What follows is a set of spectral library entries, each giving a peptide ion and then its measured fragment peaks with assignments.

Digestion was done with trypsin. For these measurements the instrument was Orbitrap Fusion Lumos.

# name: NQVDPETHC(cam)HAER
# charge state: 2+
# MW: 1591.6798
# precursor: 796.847
|Ion m/z|Int.|Annotation|
|:-:|:-:|:-:|
|108.22|35||
|109.04|31||
|120.23|40||
|132.08|88||
|150.70|43||
|152.72|50||
|161.82|49||
|175.12|64|y1|
|181.56|48||
|226.08|120|b2-NH3|
|230.64|57||
|243.11|277|b2|
|286.68|52||
|342.18|85|b3|
|363.04|57||
|672.29|81|y5|
|779.34|65||
|809.34|78|y6|
|972.50|64||
|1136.49|1000|y9|
|1251.50|134|y10|
|1397.41|66||
Confidence in the match: confident

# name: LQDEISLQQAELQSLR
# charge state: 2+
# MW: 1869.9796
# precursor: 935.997
|Ion m/z|Int.|Annotation|
|:-:|:-:|:-:|
|101.07|28|imm. Q|
|131.12|126||
|173.13|24|IS-CO internal|
|175.12|102|y1|
|201.12|26|IS internal|
|208.10|24||
|217.08|22|DE-CO internal|
|225.12|88|b2-NH3|
|227.07|34|DE-H2O internal|
|242.15|247|b2|
|243.13|21|EI internal|
|244.09|92|QD internal|
|245.08|102|DE internal|
|257.12|20|QQ internal|
|288.20|27|y2|
|296.20|27||
|312.15|31||
|329.18|26|a3|
|340.15|45|b3-NH3|
|355.12|29|QDE-H2O internal|
|356.11|43||
|357.18|173|b3|
|358.16|86|DEI internal|
|373.14|119|QDE internal|
|375.23|116|y3|
|401.13|21||
|423.19|51||
|427.18|43||
|441.20|41||
|451.18|27||
|458.22|64|a4|
|468.20|40|b4-H2O|
|469.19|50|b4-NH3|
|486.22|185|b4|
|503.29|106|y4|
|538.22|29||
|540.27|31||
|553.28|20||
|554.28|37||
|555.24|24||
|556.23|24||
|571.31|46||
|616.38|207|y5|
|651.29|20||
|668.32|43|b6-H2O|
|686.33|25|b6|
|745.42|133|y6|
|816.46|280|y7|
|926.51|34|y8-H2O|
|927.49|82||
|944.51|320|y8|
|1037.54|31||
|1054.56|52|y9-H2O|
|1055.55|131||
|1072.57|504|y9|
|1185.66|313|y10|
|1254.67|22|y11-H2O|
|1255.66|77|y11-NH3|
|1272.69|1000|y11|
|1368.74|20|y12-NH3|
|1385.77|261|y12|
|1514.82|83|y13|
|1612.82|20|y14-NH3|
|1629.84|222|y14|
Confidence in the match: confident